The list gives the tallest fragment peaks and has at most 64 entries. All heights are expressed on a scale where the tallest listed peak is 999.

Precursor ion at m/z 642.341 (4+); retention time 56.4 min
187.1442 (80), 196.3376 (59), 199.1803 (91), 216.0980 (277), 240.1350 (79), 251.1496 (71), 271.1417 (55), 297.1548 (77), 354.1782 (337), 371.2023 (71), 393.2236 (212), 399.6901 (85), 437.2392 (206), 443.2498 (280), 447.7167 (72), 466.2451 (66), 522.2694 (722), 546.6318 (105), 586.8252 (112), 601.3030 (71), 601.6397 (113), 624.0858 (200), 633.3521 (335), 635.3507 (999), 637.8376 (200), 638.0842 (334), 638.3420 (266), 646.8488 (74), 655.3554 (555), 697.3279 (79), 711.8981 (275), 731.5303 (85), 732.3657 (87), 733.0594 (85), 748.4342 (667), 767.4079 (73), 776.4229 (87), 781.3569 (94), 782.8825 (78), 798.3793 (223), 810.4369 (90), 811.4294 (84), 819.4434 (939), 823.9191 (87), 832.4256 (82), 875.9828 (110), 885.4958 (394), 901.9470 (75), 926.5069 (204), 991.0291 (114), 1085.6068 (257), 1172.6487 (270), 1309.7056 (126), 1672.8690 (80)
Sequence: QK[+114.0429]SQETISQLHSTVHLIEFAR, 0.99
Mods: a diglycine remnant of ubiquitin on K2 | Calculated monoisotopic mass: 2565.3299 Da | Cleavages seen: 14 of 20 | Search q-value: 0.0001 | Protein match: Perilipin-2 (Plin2, P43883) | Location: 242-262 | Species: Mus musculus | Observed mass: 2565.335 Da
Peak labels:
216.0980 internal-SQ
251.1496 internal-LH
354.1782 b2-17
371.2023 b2
393.2236 y3
399.6901 b6-18^2
437.2392 y11^3
443.2498 y7^2
522.2694 y4
546.6318 y14^3
586.8252 y10^2
635.3507 y5
637.8376 p-18^4
638.0842 p-17^4
646.8488 y11-17^2
655.3554 y11^2
697.3279 b5-18
711.8981 y12^2
732.3657 b12-18^2
748.4342 y6
767.4079 y13-17^2
782.8825 b13-18^2
798.3793 b6-18
810.4369 y14-18^2
819.4434 y14^2
832.4256 b14-18^2
875.9828 y15^2
885.4958 y7
926.5069 y16^2
991.0291 y17^2
1085.6068 y9
1172.6487 y10
1309.7056 y11

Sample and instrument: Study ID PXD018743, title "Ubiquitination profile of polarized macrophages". Material from Mus musculus was analysed. Recorded for this sample: material: macrophages; treatment: vehicle (PBS); extract: K-ε-GG ubiquitin remnant peptide enrichment. Digest: trypsin. The peptide ions were fragmented by HCD; the mass spectrometer was Q Exactive.